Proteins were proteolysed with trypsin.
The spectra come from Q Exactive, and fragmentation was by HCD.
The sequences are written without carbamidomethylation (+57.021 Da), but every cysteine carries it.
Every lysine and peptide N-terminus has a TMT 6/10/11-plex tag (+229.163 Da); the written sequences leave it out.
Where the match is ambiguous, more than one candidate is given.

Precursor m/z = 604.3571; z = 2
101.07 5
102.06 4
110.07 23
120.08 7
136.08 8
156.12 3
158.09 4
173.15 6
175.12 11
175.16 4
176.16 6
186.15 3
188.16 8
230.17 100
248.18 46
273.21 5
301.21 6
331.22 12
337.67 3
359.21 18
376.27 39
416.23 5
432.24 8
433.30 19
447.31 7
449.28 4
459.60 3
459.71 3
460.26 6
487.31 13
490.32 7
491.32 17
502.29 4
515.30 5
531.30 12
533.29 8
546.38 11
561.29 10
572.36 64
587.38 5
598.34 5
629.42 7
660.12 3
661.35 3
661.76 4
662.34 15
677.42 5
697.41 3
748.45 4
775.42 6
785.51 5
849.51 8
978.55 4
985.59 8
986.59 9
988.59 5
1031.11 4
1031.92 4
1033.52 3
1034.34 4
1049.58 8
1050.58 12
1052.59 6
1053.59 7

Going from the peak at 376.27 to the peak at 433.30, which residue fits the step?
Gap: 57.03 | Match: glycine (G) | Residue mass: 57.02

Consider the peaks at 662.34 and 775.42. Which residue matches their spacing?
The residue mass of leucine or isoleucine (L/I) is 113.08, which matches the gap of 113.08.

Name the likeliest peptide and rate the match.
ETAMIGK
ID confidence: 99%

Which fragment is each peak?
* 376.27 = y1
* 433.30 = y2
* 546.38 = y3
* 677.42 = y4
* 748.45 = y5
* 849.51 = y6
* 359.21 = b1
* 460.26 = b2
* 531.30 = b3
* 662.34 = b4
* 775.42 = b5
* 331.22 = a1
* 102.06 = E immonium
* 230.17 = tag ion

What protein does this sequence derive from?
Striatin (Strn, O55106), residues 215 to 221.

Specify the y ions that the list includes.
y1, y2, y3, y4, y5 and y6.

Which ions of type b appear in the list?
b1, b2, b3, b4 and b5.